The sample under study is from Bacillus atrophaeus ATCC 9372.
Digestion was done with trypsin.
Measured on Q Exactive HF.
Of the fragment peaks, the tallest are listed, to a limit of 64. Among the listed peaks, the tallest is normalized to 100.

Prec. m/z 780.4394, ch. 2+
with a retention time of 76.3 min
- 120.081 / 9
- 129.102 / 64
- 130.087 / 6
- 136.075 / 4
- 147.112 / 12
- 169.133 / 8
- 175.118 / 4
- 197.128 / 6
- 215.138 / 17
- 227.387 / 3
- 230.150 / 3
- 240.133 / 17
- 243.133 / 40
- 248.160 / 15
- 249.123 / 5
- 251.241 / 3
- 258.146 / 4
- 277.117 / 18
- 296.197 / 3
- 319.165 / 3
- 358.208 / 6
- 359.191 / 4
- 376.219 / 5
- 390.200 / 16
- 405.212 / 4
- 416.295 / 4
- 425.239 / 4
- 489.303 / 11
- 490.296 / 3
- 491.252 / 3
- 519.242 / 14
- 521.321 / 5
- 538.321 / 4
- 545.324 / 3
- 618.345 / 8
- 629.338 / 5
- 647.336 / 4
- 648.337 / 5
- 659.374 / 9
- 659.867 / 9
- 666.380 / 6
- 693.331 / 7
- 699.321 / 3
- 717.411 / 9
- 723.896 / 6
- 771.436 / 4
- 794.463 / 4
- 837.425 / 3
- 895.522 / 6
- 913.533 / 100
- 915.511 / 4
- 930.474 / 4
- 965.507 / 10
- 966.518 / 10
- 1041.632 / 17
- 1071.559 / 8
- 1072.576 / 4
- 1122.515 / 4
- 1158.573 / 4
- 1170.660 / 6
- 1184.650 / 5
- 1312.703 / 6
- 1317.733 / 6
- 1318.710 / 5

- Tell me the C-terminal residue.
  Lysine [K].

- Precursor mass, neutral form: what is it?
  The neutral mass is 1558.864 Da, from (m/z − 1.00728) × 2.

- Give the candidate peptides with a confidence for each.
  LEFEKPVVELQTK, 99%

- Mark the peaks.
  147.112 y1, 248.160 y2, 376.219 y3, 489.303 y4, 618.345 y5, 717.411 y6, 913.533 y8, 1041.632 y9, 521.321 y9++, 1170.660 y10, 1317.733 y11, 659.374 y11++, 723.896 y12++, 243.133 b2, 390.200 b3, 519.242 b4, 647.336 b5, 1071.559 b9, 1184.650 b10, 1312.703 b11, 129.102 y1-H2O, 130.087 y1-NH3, 230.150 y2-H2O, 358.208 y3-H2O, 359.191 y3-NH3, 895.522 y8-H2O, 648.337 b11-NH3++, 215.138 a2, 491.252 a4, 771.436 prec-H2O++, 169.133 internal PV-CO, 197.128 internal PV, 240.133 internal EK-H2O, 249.123 internal EF-CO, 258.146 internal EK, 277.117 internal EF, 296.197 internal PVV, 405.212 internal FEK, 425.239 internal PVVE, 538.321 internal PVVEL, 666.380 internal PVVELQ, 120.081 imm F

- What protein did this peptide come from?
  Acetyl-coenzyme A carboxylase carboxyl transferase subunit alpha (accA, A0ABM5LZV7), residues 5 to 17.